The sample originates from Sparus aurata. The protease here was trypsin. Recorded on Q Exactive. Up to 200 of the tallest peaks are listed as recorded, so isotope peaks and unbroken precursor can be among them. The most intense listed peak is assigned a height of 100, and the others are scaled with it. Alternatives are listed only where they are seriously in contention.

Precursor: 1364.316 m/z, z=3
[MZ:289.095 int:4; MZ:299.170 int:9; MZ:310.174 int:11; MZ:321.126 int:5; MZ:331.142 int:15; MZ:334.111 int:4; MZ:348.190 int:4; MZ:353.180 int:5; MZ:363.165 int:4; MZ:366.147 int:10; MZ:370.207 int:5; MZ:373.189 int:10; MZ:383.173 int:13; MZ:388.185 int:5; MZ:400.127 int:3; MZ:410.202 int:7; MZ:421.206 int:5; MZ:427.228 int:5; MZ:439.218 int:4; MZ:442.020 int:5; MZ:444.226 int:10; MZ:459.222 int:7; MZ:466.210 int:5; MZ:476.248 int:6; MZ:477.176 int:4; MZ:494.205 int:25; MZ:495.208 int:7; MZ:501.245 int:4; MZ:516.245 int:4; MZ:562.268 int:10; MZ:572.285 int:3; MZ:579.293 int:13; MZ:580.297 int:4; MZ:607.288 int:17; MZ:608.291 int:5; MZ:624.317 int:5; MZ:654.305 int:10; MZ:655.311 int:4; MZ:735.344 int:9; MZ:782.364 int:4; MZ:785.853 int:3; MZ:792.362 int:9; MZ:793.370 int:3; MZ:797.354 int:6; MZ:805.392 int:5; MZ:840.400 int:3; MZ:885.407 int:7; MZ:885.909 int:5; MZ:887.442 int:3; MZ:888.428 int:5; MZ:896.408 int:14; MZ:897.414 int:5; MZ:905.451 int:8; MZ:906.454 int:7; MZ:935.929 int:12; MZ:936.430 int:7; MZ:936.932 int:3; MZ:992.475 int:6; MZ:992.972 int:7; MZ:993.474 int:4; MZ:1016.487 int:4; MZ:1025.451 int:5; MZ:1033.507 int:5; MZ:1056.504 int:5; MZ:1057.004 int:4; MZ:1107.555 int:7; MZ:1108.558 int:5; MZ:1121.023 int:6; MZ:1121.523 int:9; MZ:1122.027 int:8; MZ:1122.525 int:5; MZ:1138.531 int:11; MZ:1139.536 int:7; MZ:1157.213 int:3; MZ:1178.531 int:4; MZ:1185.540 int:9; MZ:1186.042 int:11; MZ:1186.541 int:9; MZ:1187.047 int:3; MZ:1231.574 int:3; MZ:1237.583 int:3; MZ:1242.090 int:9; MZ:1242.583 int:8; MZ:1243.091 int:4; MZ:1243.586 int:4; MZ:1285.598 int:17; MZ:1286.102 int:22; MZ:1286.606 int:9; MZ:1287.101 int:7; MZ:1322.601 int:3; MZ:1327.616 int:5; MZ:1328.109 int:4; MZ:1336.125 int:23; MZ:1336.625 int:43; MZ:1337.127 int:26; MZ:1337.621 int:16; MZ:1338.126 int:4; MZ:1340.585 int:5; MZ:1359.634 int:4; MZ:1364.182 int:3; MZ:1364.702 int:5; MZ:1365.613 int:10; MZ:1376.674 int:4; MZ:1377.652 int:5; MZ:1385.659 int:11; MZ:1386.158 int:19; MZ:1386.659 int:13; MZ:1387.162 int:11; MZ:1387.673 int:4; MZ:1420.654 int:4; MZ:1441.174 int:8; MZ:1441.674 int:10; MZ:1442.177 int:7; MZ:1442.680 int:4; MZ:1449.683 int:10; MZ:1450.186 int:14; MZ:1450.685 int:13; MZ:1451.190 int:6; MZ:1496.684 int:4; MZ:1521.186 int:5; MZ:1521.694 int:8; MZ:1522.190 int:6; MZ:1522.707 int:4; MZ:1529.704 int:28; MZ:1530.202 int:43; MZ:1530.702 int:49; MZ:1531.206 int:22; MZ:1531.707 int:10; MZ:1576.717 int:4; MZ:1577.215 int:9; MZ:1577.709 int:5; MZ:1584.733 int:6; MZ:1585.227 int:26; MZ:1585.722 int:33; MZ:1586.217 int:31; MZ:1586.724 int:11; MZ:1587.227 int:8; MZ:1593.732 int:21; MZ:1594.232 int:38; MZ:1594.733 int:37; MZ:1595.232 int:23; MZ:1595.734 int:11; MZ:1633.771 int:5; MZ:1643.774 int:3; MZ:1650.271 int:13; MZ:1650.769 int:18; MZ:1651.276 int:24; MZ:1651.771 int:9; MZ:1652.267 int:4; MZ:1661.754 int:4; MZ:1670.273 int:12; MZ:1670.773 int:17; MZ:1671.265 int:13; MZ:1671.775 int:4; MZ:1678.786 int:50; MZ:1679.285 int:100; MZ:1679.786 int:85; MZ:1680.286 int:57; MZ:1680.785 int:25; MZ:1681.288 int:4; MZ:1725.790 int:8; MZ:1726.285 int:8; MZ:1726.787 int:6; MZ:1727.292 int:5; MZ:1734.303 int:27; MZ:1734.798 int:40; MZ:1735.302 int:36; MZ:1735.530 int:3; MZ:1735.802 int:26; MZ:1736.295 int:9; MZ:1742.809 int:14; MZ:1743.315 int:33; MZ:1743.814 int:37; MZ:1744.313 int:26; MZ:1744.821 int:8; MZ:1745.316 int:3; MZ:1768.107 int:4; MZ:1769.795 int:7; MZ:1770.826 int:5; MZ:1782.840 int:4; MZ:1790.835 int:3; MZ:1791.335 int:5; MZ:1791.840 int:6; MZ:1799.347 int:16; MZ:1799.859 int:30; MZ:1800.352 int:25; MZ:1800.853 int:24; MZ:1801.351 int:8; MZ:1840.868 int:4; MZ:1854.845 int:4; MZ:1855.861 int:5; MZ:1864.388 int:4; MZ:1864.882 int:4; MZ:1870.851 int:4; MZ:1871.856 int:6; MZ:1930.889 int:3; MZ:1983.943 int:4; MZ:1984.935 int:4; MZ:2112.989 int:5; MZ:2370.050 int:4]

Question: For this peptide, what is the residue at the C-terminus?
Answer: K = lysine.

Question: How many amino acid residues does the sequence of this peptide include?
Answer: A total of 34 residues.

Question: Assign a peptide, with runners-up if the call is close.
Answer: YAMQLQGLQC(cam)QVTSLEEQLTC(cam)LRSDIENQSQEYK - 0.99

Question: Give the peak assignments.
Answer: 310.174 -> y_2 | 439.218 -> y_3 | 654.305 -> y_5 | 782.364 -> y_6 | 896.408 -> y_7 | 1025.451 -> y_8 | 1138.531 -> y_9 | 1340.585 -> y_11 | 1496.684 -> y_12 | 805.392 -> y_13++ | 1769.795 -> y_14 | 885.407 -> y_14++ | 1870.851 -> y_15 | 935.929 -> y_15++ | 1983.943 -> y_16 | 992.475 -> y_16++ | 1056.504 -> y_17++ | 1121.023 -> y_18++ | 1185.540 -> y_19++ | 1242.090 -> y_20++ | 1285.598 -> y_21++ | 1336.125 -> y_22++ | 1385.659 -> y_23++ | 1449.683 -> y_24++ | 1529.704 -> y_25++ | 1593.732 -> y_26++ | 1650.271 -> y_27++ | 1678.786 -> y_28++ | 1742.809 -> y_29++ | 1799.347 -> y_30++ | 1242.583 -> y_31+++ | 366.147 -> b_3 | 494.205 -> b_4 | 607.288 -> b_5 | 735.344 -> b_6 | 792.362 -> b_7 | 905.451 -> b_8 | 1033.507 -> b_9 | 1420.654 -> b_12 | 421.206 -> y_3-H2O | 383.173 -> y_6-NH3++ | 1327.616 -> y_22-NH3++ | 1441.174 -> y_24-NH3++ | 1521.186 -> y_25-NH3++ | 1584.733 -> y_26-H2O++ | 1585.227 -> y_26-NH3++ | 1670.273 -> y_28-NH3++ | 1734.303 -> y_29-NH3++ | 1790.835 -> y_30-NH3++ | 477.176 -> b_4-NH3 | 887.442 -> b_8-H2O | 888.428 -> b_8-NH3 | 1016.487 -> b_9-NH3 | 466.210 -> a_4 | 579.293 -> a_5 | 289.095 -> int. QC(cam) | 299.170 -> int. LQG | 331.142 -> int. AMQ | 370.207 -> int. QLQ | 373.189 -> int. MQL | 427.228 -> int. QLQG | 444.226 -> int. AMQL | 501.245 -> int. MQLQ | 495.208 -> b_4 M+1 | 580.297 -> a_5 M+1 | 608.291 -> b_5 M+1 | 655.311 -> y_5 M+1 | 793.370 -> b_7 M+1 | 885.909 -> y_14++ M+1 | 897.414 -> y_7 M+1 | 906.454 -> b_8 M+1 | 936.430 -> y_15++ M+1 | 936.932 -> y_15++ M+2 | 992.972 -> y_16++ M+1 | 993.474 -> y_16++ M+2 | 1057.004 -> y_17++ M+1 | 1121.523 -> y_18++ M+1 | 1122.027 -> y_18++ M+2 | 1122.525 -> y_18++ M+3 | 1139.536 -> y_9 M+1 | 1186.042 -> y_19++ M+1 | 1186.541 -> y_19++ M+2 | 1187.047 -> y_19++ M+3 | 1286.102 -> y_21++ M+1 | 1286.606 -> y_21++ M+2 | 1287.101 -> y_21++ M+3 | 1328.109 -> y_22-NH3++ M+1 | 1336.625 -> y_22++ M+1 | 1337.127 -> y_22++ M+2 | 1337.621 -> y_22++ M+3 | 1386.158 -> y_23++ M+1 | 1386.659 -> y_23++ M+2 | 1387.162 -> y_23++ M+3 | 1441.674 -> y_24-NH3++ M+1 | 1442.177 -> y_24-NH3++ M+2 | 1442.680 -> y_24-NH3++ M+3 | 1450.186 -> y_24++ M+1 | 1450.685 -> y_24++ M+2 | 1451.190 -> y_24++ M+3 | 1521.694 -> y_25-NH3++ M+1 | 1522.190 -> y_25-NH3++ M+2 | 1530.202 -> y_25++ M+1 | 1530.702 -> y_25++ M+2 | 1531.206 -> y_25++ M+3 | 1585.722 -> y_26-NH3++ M+1 | 1586.217 -> y_26-NH3++ M+2 | 1586.724 -> y_26-NH3++ M+3 | 1594.232 -> y_26++ M+1 | 1594.733 -> y_26++ M+2 | 1595.232 -> y_26++ M+3 | 1650.769 -> y_27++ M+1 | 1651.276 -> y_27++ M+2 | 1651.771 -> y_27++ M+3 | 1670.773 -> y_28-NH3++ M+1 | 1671.265 -> y_28-NH3++ M+2 | 1671.775 -> y_28-NH3++ M+3 | 1679.285 -> y_28++ M+1 | 1679.786 -> y_28++ M+2 | 1680.286 -> y_28++ M+3 | 1734.798 -> y_29-NH3++ M+1 | 1735.302 -> y_29-NH3++ M+2 | 1735.802 -> y_29-NH3++ M+3 | 1743.315 -> y_29++ M+1 | 1743.814 -> y_29++ M+2 | 1744.313 -> y_29++ M+3 | 1791.335 -> y_30-NH3++ M+1 | 1791.840 -> y_30-NH3++ M+2 | 1799.859 -> y_30++ M+1 | 1800.352 -> y_30++ M+2 | 1800.853 -> y_30++ M+3 | 1871.856 -> y_15 M+1 | 1984.935 -> y_16 M+1